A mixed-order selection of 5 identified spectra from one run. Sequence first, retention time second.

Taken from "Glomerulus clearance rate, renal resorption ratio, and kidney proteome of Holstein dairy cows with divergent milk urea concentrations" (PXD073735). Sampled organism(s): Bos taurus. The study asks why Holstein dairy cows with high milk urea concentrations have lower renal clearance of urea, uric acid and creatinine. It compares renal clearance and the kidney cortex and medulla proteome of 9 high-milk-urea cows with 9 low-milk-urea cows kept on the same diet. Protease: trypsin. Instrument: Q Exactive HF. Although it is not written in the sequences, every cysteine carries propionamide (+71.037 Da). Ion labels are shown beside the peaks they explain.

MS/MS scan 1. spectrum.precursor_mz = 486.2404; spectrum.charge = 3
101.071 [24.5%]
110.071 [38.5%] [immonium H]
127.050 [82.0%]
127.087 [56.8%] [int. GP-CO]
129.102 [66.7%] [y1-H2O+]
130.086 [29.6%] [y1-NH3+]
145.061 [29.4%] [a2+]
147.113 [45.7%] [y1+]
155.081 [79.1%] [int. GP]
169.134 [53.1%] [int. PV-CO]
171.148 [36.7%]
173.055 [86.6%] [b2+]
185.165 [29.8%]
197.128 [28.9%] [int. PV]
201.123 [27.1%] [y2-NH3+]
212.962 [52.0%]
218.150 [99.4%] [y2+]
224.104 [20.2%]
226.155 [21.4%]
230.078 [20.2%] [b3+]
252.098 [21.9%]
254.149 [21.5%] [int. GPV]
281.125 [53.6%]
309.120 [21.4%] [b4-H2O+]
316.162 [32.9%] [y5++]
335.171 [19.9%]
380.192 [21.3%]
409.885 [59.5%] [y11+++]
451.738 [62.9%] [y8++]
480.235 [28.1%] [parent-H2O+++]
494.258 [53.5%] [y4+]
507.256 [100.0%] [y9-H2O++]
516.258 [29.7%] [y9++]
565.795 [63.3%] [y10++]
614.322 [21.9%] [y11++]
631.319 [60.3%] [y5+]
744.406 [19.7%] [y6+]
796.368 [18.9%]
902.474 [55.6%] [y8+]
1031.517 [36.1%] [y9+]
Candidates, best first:
* GDGPVQ[Deamidated]GTIHFEAK [0.99]
Recorded at 40.2 min

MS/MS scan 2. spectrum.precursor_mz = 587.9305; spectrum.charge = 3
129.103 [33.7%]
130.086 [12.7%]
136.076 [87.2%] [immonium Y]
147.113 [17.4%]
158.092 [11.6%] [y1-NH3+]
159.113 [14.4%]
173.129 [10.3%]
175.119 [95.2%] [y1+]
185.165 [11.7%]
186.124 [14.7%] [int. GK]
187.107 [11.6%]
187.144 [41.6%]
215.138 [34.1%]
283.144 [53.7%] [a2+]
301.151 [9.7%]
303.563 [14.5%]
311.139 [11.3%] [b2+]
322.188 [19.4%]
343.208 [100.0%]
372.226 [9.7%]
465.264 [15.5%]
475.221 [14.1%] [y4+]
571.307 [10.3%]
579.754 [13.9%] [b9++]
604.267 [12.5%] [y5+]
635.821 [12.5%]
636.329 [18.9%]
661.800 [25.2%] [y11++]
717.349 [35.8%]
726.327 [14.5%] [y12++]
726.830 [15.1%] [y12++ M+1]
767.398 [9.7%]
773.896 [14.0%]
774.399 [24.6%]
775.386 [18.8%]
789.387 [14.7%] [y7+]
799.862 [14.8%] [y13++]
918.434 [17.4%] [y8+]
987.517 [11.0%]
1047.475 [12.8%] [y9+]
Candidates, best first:
* YFQ[Deamidated]FQEEGKEGENR [0.95]
Recorded at 36.9 min

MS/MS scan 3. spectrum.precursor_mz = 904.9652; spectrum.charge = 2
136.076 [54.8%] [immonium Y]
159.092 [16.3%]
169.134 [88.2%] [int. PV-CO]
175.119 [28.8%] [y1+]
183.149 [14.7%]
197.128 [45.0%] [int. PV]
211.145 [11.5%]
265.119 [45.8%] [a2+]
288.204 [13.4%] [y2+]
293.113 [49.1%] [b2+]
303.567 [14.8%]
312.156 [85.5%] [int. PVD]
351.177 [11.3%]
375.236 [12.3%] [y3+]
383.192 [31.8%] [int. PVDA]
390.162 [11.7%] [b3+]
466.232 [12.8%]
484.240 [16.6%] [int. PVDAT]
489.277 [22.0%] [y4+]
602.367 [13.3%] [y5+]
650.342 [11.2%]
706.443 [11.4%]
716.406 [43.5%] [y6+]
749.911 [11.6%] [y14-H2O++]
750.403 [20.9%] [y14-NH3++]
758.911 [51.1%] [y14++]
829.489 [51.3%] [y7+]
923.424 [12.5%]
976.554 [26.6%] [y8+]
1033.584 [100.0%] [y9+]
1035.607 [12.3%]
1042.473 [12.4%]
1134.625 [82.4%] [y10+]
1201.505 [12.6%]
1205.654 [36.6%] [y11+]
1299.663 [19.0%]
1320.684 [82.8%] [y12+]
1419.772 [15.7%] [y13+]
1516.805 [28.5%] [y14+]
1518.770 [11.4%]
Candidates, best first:
* YEPVDATGFININSLR [0.99]
Recorded at 71.7 min

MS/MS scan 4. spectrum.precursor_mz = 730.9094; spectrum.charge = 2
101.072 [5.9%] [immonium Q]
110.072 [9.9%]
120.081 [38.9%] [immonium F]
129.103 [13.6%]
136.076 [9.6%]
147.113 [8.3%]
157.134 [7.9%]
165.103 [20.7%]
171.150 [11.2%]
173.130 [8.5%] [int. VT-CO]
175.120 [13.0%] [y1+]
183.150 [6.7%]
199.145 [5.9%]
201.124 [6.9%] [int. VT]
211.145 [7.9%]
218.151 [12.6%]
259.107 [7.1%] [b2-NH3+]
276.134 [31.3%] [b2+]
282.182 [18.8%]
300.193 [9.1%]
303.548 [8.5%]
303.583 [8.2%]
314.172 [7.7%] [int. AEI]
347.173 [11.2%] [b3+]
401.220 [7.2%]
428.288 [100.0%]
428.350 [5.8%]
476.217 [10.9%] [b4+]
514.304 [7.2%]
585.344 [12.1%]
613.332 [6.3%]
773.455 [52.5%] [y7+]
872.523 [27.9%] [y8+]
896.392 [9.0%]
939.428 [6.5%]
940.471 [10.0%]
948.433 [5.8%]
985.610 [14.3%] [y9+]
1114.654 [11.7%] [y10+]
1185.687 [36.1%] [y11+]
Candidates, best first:
* FQAEIVPVTTTVR [0.99]
Recorded at 52.5 min

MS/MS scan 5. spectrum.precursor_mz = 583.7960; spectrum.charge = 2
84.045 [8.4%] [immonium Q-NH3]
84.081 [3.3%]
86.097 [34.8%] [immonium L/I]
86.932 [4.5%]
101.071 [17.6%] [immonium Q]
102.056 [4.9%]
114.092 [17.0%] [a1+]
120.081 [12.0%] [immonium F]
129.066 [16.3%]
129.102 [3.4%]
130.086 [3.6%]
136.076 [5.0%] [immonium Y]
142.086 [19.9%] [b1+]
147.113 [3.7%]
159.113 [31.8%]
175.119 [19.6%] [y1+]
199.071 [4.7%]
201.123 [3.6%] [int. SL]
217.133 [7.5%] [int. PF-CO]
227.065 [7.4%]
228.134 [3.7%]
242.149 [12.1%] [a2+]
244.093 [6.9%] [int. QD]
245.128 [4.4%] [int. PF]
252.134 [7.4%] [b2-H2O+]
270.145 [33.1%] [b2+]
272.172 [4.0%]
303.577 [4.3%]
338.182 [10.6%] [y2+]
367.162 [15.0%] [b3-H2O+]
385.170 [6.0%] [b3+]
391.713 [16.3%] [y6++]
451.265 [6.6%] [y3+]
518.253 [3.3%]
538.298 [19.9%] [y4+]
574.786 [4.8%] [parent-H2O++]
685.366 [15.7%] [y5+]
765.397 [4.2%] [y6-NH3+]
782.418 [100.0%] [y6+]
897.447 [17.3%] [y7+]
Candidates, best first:
* [Formyl]-LQDPFSLYR [0.85]
* something unlisted [0.15]
Recorded at 79.5 min